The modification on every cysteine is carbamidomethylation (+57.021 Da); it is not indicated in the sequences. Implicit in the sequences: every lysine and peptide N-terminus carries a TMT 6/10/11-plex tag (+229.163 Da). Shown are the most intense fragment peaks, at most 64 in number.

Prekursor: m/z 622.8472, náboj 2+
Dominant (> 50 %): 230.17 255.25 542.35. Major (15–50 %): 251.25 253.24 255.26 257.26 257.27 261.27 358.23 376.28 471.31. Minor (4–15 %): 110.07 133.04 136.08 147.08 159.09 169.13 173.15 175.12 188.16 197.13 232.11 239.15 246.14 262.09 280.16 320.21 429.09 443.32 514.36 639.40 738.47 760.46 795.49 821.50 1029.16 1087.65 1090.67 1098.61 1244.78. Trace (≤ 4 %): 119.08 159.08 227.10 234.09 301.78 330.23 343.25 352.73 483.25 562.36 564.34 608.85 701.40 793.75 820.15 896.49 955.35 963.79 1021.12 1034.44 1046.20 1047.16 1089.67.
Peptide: GAIAPVTCVQ (very high, 99%)
Modifications: only the fixed ones; Molecular formula: C51[13C]4H94N13[15N]O16S; Calculated mass: 1243.6797 Da; Error: +0.1 ppm; Share of listed intensity explained: 39%; Observed mass: 1243.680 Da; Order not shown by the fragments: G1-A2, T7-C8
Annotated peaks: [(133.04, "immonium C(cam)"), (147.08, "y1"), (230.17, "intact tag"), (246.14, "y2"), (330.23, "a2"), (358.23, "b2"), (443.32, "a3"), (471.31, "b3"), (514.36, "a4"), (542.35, "b4"), (639.40, "b5"), (738.47, "b6"), (821.50, "b7-18"), (1098.61, "b9")]

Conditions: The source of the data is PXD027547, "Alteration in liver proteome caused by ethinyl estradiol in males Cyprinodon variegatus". The sample was sourced from Cyprinodon variegatus. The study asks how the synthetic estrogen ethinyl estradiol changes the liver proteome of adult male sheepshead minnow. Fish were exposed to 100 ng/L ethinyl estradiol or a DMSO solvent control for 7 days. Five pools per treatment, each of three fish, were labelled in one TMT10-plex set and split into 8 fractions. Sample details: run type: fraction series; material: liver; sex: male; TMT mix: 5 ethinyl estradiol 100 ng/L pools and 5 solvent control (DMSO) pools; time: 7 days exposure. The protein sample was treated with trypsin for digestion. Which instrument? LTQ Orbitrap Elite.